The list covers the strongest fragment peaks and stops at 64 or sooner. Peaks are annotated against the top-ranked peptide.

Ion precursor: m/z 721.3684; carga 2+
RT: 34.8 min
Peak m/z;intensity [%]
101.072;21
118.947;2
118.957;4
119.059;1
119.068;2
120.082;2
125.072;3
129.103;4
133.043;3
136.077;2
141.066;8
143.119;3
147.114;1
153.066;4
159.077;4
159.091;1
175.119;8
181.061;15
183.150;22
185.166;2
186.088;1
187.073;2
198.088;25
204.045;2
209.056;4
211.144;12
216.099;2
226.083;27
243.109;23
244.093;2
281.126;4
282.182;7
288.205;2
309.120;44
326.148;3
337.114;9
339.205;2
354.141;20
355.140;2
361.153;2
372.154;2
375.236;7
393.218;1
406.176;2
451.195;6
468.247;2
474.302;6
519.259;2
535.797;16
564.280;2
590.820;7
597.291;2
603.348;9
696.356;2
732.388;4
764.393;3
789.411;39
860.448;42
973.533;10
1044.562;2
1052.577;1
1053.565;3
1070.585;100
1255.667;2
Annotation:
y10	1070.585
y8	860.448
y7	789.411
b2-H2O	226.083
int PL-CO	183.150
Imm-Q	101.072
b3-H2O	354.141
y10²⁺	535.797
int PL	211.144
y9	973.533
y5	603.348
y1	175.119
int PLA	282.182
y11-H2O²⁺	590.820
y3	375.236
y4	474.302
b4-H2O	451.195
a1	159.077
y6	732.388
y10-NH3	1053.565
b5-H2O	564.280
y12	1255.667
b3	372.154
int PLAGEE	597.291
int QPL	339.205
int PLAGE	468.247
a2	216.099
b1	187.073
y2	288.205
b2	244.093
int GQ	186.088
y10-H2O	1052.577
Assignment: (cam)-EGQPLAGEEVSIR
How sure: 0.60
Next best: E(cam)GQPLAGEEVSIR (confidence 0.30)
The site of the modification is ambiguous.
Precursor neutral mass: 1440.722 Da

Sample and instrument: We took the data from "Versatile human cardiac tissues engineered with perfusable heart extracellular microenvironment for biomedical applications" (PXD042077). The specimen is from Sus scrofa domesticus. Experimental condition: material: decellularized heart extracellular matrix hydrogel. Protein cleavage by trypsin. Instrument: Q Exactive HF; fragmentation: HCD.